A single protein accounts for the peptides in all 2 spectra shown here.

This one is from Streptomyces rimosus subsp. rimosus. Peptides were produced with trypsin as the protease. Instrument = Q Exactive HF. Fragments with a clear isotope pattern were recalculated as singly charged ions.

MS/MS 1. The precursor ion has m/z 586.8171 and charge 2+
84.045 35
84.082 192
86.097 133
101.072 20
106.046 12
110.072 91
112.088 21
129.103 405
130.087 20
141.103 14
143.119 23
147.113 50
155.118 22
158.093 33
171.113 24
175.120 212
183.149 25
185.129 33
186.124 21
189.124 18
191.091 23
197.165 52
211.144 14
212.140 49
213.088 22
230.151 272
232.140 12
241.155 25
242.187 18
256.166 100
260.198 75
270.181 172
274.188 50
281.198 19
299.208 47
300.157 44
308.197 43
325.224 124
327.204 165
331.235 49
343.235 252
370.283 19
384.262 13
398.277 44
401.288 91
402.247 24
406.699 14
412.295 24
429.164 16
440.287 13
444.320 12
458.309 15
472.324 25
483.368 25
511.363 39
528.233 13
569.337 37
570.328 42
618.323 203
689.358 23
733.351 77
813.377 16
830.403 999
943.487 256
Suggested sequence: TKLPDSEVAGR (prob. 0.99)
Fragment ions:
y8: 830.403
b2: 230.151
y9: 943.487
b3: 343.235
y1: 175.120
y6: 618.323
imm K-NH3: 84.082
imm L/I: 86.097
b3-H2O: 325.224
y7: 733.351
b2-H2O: 212.140
internal EVA: 300.157
imm E-H2O: 84.045
y1-NH3: 158.093
internal LP-CO: 183.149
y4: 402.247
internal VA: 171.113
a4: 412.295
internal VA-CO: 143.119
internal PD: 213.088
imm R-NH3: 112.088
internal KL: 242.187
internal PDSE: 429.164
y8-NH3: 813.377
internal LP: 211.144
y8-H2O 2+: 406.699
internal PDSEV: 528.233
b4: 440.287
y2: 232.140

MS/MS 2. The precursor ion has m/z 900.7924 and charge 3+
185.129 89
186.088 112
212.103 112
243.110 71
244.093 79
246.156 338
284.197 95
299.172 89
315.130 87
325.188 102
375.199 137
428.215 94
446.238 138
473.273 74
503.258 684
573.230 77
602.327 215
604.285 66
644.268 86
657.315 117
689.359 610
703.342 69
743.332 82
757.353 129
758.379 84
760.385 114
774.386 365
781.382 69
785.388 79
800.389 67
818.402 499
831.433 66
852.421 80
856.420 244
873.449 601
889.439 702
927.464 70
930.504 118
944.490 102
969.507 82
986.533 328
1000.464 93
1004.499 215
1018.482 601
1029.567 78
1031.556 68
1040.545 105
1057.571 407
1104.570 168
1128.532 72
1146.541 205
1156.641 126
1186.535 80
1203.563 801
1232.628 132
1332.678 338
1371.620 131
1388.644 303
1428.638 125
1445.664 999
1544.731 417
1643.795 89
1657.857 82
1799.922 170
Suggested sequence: LANEFGAAVLAVVGGQGQEAESVGAEAR (prob. 0.99)
Fragment ions:
y15: 1445.664
y12: 1203.563
y9: 889.439
y5: 503.258
y7: 689.359
b9: 873.449
y10: 1018.482
y8: 818.402
y16: 1544.731
b11: 1057.571
b8: 774.386
y2: 246.156
b10: 986.533
y14: 1388.644
b9-NH3: 856.420
y6: 602.327
y11: 1146.541
y4: 446.238
y3: 375.199
y14-NH3: 1371.620
b8-NH3: 757.353
b12: 1156.641
y15-NH3: 1428.638
y13-H2O 2+: 657.315
internal AN: 186.088
b11-NH3: 1040.545
internal AVL: 284.197
b4: 428.215
y10-H2O: 1000.464
b3: 299.172
y17: 1643.795
b2: 185.129
internal ANE: 315.130
b10-NH3: 969.507
y12-NH3: 1186.535
internal NE: 244.093
y11-H2O: 1128.532
internal GGQ: 243.110
b7: 703.342
y8-H2O: 800.389

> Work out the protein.
Phosphate acetyltransferase (pta, A0ABY3YY03).

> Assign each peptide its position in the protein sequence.
LANEFGAAVLAVVGGQGQEAESVGAEAR (125-152), TKLPDSEVAGR (614-624).

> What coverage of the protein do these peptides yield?
Sequence coverage: 39/699 residues, 6%.